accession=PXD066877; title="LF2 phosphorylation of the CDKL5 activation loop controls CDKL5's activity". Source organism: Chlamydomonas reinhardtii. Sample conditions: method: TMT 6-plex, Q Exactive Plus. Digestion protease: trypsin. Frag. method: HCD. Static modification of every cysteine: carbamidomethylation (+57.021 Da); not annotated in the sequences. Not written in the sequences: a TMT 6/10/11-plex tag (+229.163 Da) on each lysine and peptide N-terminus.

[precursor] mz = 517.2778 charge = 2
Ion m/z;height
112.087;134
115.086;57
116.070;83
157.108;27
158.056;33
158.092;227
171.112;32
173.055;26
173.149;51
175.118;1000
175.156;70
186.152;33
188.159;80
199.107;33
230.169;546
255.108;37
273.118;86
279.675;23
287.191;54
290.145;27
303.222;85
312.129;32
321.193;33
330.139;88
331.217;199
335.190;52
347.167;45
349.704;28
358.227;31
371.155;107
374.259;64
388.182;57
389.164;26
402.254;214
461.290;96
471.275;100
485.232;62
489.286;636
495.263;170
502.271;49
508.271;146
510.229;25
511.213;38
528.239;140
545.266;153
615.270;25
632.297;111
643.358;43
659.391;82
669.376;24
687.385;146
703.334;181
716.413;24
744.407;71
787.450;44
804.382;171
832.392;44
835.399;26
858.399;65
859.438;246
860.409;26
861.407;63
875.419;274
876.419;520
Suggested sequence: TASPTGDR (very strong)
Mods: only the fixed ones | Molecular formula: C39[13C]4H73N12[15N]O16 | Error: +0.7 ppm | Explained intensity: 68% | Bonds covered: 6 of 7 | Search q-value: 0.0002 | Protein: Cilia-and flagella-associated protein 96 (CHLRE_03g146127v5, A8J2Y0) | Protein positions: 41-48 | Taxon: Chlamydomonas reinhardtii
Annotation:
175.118: y1
290.145: y2
347.167: y3
545.266: y5
632.297: y6
703.334: y7
331.217: b1
402.254: b2
489.286: b3
687.385: b5
744.407: b6
859.438: b7
157.108: y1-H2O
158.092: y1-NH3
273.118: y2-NH3
330.139: y3-NH3
528.239: y5-NH3
615.270: y6-NH3
471.275: b3-H2O
669.376: b5-H2O
303.222: a1
374.259: a2
461.290: a3
659.391: a5
716.413: a6
508.271: precursor-H2O(2+)
171.112: int. PT-CO
173.055: int. GD
199.107: int. PT
371.155: int. PTGD
112.087: immonium R-NH3
230.169: whole tag